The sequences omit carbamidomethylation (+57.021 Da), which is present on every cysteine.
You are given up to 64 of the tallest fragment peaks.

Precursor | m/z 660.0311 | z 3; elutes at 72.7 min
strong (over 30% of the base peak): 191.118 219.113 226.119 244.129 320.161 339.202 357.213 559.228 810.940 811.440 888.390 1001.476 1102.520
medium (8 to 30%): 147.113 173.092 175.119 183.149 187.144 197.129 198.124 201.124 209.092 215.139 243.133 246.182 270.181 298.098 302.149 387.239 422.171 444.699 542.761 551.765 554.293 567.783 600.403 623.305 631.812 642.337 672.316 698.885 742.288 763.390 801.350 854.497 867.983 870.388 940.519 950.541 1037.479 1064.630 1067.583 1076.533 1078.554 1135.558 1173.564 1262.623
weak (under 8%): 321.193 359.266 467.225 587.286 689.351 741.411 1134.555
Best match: DKLPQSQLSHQDLQLVK selected as M+1, probability 0.90
Bonds covered: 7 of 16 | Precursor neutral mass: 1977.071 Da (M+1 peak)
Identified fragments:
147.113: y1 +K
246.182: y2 +V
359.266: y3 +L
600.403: y5 +LQ
1067.583: y9
810.940: y14^2
244.129: b2 +DK
357.213: b3 +L
689.351: b12^2
226.119: b2-18
339.202: b3-18
554.293: internal PQSQL
811.440: y14^2+i

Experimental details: Taxon: Homo sapiens. For digestion, trypsin was used. The method of fragmentation was HCD.